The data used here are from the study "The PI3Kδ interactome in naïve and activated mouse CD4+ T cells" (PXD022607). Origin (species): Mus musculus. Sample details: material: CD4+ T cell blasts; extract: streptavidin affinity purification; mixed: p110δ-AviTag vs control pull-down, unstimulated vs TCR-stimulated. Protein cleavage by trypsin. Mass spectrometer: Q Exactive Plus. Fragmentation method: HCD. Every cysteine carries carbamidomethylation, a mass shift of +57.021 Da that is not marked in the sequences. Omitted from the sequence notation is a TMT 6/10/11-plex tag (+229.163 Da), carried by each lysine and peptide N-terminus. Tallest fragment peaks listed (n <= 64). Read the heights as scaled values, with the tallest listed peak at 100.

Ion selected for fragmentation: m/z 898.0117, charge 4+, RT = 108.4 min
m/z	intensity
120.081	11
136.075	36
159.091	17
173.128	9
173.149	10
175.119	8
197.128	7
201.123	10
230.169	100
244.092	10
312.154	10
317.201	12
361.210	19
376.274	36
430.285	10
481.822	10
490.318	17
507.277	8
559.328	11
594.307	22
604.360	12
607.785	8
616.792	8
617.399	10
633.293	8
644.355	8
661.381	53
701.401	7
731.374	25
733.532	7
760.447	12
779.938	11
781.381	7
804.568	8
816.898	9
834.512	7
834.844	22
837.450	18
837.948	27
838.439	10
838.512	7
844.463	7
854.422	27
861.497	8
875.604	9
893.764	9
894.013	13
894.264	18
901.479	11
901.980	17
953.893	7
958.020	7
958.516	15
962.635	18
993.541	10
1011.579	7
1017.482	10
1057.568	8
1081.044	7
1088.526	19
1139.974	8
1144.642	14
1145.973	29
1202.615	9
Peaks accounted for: intact tag 230.169, b1 317.201, y1 376.274, b2 430.285, y5^2 481.822, b3 559.328, y8^2 617.399, internal-DLKD 701.401, b5 731.374, y2 733.532, b10^2 779.938, y3 804.568, y17^3 834.512, b11^2 837.450, b11^2 isotope 837.948, b6 844.463, y4 875.604, precursor-NH3^4 893.764, precursor-NH3^4 isotope 894.013, precursor-NH3^4 2nd isotope 894.264, b12^2 901.479, b12^2 isotope 901.980, b13^2 958.020, b13^2 isotope 958.516, y5 962.635, b14^2 993.541, b15^2 1057.568, b8 1088.526
First choice: SLEGDLEDLKDQIAQLEASLSAAKK (confident, 99%)
Molecular formula: C146[13C]16H274N34[15N]4O51
Mass error: -7.1 ppm
Bond coverage: 18 of 24
Protein: Lamin-B1 (Lmnb1, P14733)
Position in protein: 159-183
Species: Mus musculus